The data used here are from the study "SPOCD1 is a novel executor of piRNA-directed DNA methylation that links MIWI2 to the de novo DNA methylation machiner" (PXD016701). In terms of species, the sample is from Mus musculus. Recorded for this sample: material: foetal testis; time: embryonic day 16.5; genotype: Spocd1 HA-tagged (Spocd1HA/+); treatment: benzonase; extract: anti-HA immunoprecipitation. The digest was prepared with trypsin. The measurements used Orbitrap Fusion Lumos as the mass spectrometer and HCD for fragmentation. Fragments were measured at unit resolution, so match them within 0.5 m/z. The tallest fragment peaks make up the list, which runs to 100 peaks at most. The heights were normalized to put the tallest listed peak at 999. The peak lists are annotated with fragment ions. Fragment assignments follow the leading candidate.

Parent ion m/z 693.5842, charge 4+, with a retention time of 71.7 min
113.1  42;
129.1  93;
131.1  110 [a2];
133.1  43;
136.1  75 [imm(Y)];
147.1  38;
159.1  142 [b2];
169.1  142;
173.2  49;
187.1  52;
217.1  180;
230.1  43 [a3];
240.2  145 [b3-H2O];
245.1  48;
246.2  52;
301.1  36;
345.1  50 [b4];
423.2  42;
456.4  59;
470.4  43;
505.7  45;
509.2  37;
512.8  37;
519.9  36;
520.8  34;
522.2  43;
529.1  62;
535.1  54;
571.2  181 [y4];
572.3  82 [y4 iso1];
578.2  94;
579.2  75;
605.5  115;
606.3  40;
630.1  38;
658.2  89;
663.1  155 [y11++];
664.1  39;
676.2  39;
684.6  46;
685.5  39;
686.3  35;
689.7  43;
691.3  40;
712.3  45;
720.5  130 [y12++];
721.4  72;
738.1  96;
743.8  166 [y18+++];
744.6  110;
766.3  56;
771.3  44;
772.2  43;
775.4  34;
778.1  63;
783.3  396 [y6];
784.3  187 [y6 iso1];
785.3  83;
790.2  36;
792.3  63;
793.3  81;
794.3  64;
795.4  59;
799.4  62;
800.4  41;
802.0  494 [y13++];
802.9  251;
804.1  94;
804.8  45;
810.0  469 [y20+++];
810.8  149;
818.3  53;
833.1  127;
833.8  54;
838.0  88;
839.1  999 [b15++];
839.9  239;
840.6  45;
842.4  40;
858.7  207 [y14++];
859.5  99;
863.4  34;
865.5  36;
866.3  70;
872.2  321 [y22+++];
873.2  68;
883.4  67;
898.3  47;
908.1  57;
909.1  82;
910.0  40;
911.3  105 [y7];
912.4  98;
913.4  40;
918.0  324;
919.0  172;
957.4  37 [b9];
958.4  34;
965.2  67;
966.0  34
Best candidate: GTVSPTHYNVIYDDNALKPDHMQR
Chance of being right: 99%
Not ruled out: nothing close
PTMs: none | Elemental formula: C120H183N35O39S | Cleavages seen: 12 of 23 | Source protein: Piwi-like protein 4 (Piwil4, Q8CGT6) | Position in protein: 774-797 | Organism: Mus musculus | Observed mass: 2770.308 Da | Order not fixed by the main ion series: G1-T2, V3-S4, P5-T6, H7-N9, D14-N15, A16-L17, P19-D20, H21-R24